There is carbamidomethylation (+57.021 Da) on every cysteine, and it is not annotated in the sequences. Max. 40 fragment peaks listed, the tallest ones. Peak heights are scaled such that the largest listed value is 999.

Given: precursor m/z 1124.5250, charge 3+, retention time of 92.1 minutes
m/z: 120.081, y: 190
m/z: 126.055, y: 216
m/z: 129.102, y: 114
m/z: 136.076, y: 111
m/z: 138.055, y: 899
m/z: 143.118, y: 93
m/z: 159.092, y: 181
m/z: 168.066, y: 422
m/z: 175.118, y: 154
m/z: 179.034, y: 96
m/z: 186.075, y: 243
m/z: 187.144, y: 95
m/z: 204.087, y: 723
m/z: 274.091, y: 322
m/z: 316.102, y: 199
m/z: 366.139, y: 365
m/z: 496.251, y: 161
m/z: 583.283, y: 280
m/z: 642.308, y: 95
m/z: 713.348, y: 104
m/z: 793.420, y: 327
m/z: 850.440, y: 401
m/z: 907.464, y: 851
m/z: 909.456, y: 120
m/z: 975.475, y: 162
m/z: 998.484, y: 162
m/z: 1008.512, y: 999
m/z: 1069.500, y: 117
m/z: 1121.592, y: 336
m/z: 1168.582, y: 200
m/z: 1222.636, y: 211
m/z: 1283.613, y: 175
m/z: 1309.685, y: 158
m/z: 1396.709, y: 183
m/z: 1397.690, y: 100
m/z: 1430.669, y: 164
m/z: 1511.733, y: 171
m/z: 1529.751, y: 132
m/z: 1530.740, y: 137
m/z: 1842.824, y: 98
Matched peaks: y1+ +R 175.118, y4+ +GTY 496.251, y5+ +S 583.283, y7+ +PI 793.420, y8+ +G 850.440, y9+ +G 907.464, y10+ +T 1008.512, y11+ +L 1121.592, y12+ +T 1222.636, y13+ +S 1309.685, y14+ +S 1396.709, y15+ +D 1511.733, y18+ +DDT 1842.824, b10+ 1069.500, b11+ +V 1168.582, b12+ +D 1283.613, b12++ 642.308, b13+ +F 1430.669, b14+ +V 1529.751, a2+ 143.118, imm F 120.081, imm Y 136.076
Candidate: GILNN[+0.9840]GHSFQVDFVDDTDSSTLTGGPISGTYR (likely) / GILN[+0.9840]NGHSFQVDFVDDTDSSTLTGGPISGTYR (long shot) / GILNNGHSFQ[+0.9840]VDFVDDTDSSTLTGGPISGTYR (long shot)
The site of the modification is ambiguous.
Protein: Carbonic anhydrase (cahz, A0A8P4KG53) | Protein positions: 58-89 | Organism: Dicentrarchus labrax

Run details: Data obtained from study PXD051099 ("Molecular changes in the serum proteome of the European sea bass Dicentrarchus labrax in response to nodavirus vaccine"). Sample: Dicentrarchus labrax. The sample: material: blood serum. For digestion, trypsin was used. The mass spectrometer used for acquisition was Orbitrap Exploris 480.